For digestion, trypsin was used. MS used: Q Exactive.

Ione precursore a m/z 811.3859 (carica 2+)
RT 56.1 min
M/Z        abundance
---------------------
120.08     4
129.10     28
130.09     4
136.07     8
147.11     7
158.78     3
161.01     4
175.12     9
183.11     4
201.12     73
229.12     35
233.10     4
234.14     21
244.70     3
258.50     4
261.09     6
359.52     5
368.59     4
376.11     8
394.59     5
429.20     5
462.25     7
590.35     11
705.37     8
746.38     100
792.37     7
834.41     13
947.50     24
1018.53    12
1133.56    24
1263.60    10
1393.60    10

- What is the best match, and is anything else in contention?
  - DIMEDAIEDKLDSK | very strong

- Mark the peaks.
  [(129.10, "y1-H2O+"), (130.09, "y1-NH3+"), (147.11, "y1+"), (201.12, "a2+"), (229.12, "b2+"), (233.10, "int(ME-CO)"), (234.14, "y2+"), (261.09, "int(ME)"), (376.11, "int(MED)"), (429.20, "int(EDAI)"), (462.25, "y4+"), (590.35, "y5+"), (705.37, "y6+"), (834.41, "y7+"), (947.50, "y8+"), (1018.53, "y9+"), (1133.56, "y10+")]